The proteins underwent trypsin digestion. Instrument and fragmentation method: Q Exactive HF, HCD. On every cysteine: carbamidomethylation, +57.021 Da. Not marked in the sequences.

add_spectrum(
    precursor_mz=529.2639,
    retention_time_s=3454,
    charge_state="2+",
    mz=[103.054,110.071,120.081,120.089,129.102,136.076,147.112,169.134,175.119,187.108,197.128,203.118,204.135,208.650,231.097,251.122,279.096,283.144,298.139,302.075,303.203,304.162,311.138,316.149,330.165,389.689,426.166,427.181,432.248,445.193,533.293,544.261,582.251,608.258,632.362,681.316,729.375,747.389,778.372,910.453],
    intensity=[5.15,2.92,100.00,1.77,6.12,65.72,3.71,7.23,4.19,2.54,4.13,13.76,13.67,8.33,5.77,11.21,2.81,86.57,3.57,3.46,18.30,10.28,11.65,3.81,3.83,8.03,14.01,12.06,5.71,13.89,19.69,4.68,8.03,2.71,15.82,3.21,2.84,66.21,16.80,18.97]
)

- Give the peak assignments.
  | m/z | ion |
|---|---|
| 147.112 | y(1)+ |
| 204.135 | y(2)+ |
| 303.203 | y(3)+ |
| 432.248 | y(4)+ |
| 533.293 | y(5)+ |
| 632.362 | y(6)+ |
| 747.389 | y(7)+ |
| 910.453 | y(8)+ |
| 311.138 | b(2)+ |
| 426.166 | b(3)+ |
| 129.102 | y(1)-H2O+ |
| 187.108 | y(2)-NH3+ |
| 729.375 | y(7)-H2O+ |
| 283.144 | a(2)+ |
| 231.097 | int TE |
| 279.096 | int YD |
| 298.139 | int DVT-H2O |
| 316.149 | int DVT |
| 330.165 | int VTE |
| 445.193 | int DVTE |
| 120.081 | immonium F |
| 136.076 | immonium Y |

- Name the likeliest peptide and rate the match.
  FYDVTEVGK
How sure: 0.99